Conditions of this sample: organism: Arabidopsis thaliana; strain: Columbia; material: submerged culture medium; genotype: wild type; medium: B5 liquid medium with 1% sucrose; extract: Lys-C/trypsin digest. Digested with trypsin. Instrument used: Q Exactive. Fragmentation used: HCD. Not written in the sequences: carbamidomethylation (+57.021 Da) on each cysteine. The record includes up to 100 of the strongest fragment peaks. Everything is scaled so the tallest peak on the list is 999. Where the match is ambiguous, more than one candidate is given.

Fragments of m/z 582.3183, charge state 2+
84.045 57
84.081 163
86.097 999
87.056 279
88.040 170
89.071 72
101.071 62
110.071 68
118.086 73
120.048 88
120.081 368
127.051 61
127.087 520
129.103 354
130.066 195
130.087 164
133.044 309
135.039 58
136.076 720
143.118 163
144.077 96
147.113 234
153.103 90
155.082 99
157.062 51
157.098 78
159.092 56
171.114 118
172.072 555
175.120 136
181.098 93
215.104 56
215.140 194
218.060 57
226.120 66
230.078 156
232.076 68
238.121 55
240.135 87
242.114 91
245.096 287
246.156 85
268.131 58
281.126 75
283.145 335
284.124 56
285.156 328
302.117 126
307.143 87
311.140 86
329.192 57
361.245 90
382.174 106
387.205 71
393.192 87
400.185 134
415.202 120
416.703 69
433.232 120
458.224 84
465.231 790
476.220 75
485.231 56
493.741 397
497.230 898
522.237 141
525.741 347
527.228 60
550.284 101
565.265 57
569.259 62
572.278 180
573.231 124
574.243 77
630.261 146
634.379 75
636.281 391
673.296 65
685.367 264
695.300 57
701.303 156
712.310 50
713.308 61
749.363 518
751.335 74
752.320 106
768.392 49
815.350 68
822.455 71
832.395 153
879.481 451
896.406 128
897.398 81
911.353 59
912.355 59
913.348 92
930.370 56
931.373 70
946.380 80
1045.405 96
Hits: {"NGIGSTSSVTIK": 0.99}
PTMs: none
Formula: C48H86N14O19
Theoretical neutral mass: 1162.6194 Da
Intensity explained: 23%
Measured neutral mass: 1162.622 Da
Order not fixed by the main ion series: N1-G2, S5-T6, S7-V9, T10-I11
Identified fragments:
m/z 84.081: Imm-K-NH3
m/z 86.097: Imm-L/I
m/z 87.056: a1
m/z 129.103: y1-H2O
m/z 130.087: y1-NH3
m/z 144.077: a2
m/z 147.113: y1
m/z 172.072: b2
m/z 268.131: b3-NH3
m/z 285.156: b3
m/z 361.245: y3
m/z 634.379: y6
m/z 822.455: y8
m/z 879.481: y9